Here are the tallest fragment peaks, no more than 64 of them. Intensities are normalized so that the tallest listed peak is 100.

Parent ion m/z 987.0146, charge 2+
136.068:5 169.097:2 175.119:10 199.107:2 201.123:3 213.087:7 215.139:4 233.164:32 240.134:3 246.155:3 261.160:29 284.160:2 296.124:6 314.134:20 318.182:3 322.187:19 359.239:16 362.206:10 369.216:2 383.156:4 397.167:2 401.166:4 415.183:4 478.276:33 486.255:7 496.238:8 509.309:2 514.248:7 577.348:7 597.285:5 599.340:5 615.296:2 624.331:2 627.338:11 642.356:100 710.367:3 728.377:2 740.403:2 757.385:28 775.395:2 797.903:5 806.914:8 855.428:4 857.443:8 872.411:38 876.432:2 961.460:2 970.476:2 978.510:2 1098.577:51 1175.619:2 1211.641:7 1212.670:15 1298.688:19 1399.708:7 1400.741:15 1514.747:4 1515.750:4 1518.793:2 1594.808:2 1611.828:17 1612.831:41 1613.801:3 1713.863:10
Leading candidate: FITPDTSLLLDDPADLAR (prob. 99%)
Mods: none
Precursor error: -0.3 ppm
Explained intensity: 65%
Cleavages seen: 11 of 17
Protein match: GPN-loop GTPase 3 (SMACR_04317, A0A8S9A500)
Location: 193-210
Neutral mass: 1972.015 Da
Annotated peaks: y1 = 175.119; y2 = 246.155; y3 = 359.239; y6 = 642.356; y7 = 757.385; y8 = 872.411; y10 = 1098.577; y12 = 1298.688; y14 = 1514.747; y15 = 1611.828; b2 = 261.160; b3 = 362.206; y15-NH3 = 1594.808; y15-NH3²⁺ = 797.903; b8-H2O = 857.443; a2 = 233.164; p-NH3²⁺ = 978.510; int. PA = 169.097; int. TP = 199.107; int. SL = 201.123; int. PD = 213.087; int. IT = 215.139; int. TPD-H2O = 296.124; int. TPD = 314.134; int. PDTS = 401.166; int. TPDT = 415.183; int. PDTSL = 514.248; int. PDTSLL = 627.338; y14 iso1 = 1515.750

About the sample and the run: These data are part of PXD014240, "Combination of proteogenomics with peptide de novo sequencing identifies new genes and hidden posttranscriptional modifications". The biological source of the sample is Sordaria macrospora. The sample: strain: R19027 (wild type); genotype: wild type; genome: PRJNA391581; material: mycelium; time: 7 days; medium: BMM liquid medium; method: trypsin digestion, pH 8. Digestion: trypsin.